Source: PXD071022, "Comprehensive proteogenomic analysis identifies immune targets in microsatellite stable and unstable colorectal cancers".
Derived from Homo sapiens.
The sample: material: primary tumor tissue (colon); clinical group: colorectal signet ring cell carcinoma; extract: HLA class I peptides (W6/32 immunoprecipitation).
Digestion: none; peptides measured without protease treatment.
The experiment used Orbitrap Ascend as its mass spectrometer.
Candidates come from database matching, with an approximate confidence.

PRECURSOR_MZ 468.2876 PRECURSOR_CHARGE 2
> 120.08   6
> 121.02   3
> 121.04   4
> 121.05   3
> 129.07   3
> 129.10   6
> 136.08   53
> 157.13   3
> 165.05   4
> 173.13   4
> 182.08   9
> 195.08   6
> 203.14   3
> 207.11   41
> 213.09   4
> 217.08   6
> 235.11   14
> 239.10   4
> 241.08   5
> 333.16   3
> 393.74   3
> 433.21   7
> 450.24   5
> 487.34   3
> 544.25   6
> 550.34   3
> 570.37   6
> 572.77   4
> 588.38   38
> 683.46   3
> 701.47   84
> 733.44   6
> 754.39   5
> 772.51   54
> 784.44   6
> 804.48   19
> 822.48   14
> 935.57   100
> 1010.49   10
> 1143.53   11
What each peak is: 136.08 = Y immonium; 203.14 = y2; 207.11 = a2; 235.11 = b2; 393.74 = b7-H2O++; 487.34 = y4; 570.37 = y5-H2O; 588.38 = y5; 683.46 = y6-H2O; 701.47 = y6; 733.44 = b6; 772.51 = y7; 804.48 = b7; 935.57 = parent
Proposed peptide: YAITRKAL
Reliability: 0.99
Modified residues: none; Formula: C43H74N12O11; Precursor error: +0.7 ppm; Bonds covered: 6 of 7; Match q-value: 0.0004; Protein match: E3 ubiquitin-protein ligase RNF216 (RNF216, Q9NWF9); Observed mass: 934.561 Da; Order not fixed by the main ion series: R5-K6